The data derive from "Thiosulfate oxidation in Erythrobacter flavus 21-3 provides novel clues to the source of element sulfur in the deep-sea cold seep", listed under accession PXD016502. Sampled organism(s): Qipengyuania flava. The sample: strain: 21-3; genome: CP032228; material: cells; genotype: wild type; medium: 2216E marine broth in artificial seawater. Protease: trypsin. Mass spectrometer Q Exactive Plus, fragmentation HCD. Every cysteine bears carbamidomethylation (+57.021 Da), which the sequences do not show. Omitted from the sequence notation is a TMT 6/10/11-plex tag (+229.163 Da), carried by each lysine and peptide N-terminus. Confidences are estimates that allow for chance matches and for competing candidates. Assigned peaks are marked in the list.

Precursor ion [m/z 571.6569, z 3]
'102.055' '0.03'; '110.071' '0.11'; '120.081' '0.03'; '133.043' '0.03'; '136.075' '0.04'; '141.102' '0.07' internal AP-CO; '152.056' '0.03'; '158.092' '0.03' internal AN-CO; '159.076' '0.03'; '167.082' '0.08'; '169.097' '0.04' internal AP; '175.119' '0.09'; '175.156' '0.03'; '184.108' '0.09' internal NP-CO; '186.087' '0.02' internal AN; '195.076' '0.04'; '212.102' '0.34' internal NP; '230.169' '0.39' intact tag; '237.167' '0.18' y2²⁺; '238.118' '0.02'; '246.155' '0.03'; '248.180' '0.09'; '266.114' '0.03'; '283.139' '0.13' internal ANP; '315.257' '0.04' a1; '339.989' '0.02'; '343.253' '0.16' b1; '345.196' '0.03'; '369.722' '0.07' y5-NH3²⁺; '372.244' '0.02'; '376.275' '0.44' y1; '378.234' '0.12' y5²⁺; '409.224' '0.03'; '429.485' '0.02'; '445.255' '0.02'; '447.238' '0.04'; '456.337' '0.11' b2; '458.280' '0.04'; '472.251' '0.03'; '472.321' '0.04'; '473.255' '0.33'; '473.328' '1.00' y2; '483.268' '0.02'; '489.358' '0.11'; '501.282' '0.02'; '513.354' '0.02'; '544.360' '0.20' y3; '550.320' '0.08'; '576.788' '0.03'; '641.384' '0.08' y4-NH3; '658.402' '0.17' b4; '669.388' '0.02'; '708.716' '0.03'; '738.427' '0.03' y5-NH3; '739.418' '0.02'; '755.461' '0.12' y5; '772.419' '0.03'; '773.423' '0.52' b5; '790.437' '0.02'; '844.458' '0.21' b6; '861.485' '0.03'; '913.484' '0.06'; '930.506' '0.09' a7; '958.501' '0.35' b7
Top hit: ILDSDANPNAPK 99%
Error: -1.3 ppm; Share of listed intensity explained: 73%; Species: Qipengyuania flava; Stretches of unproven order: D3-S4, P8-N9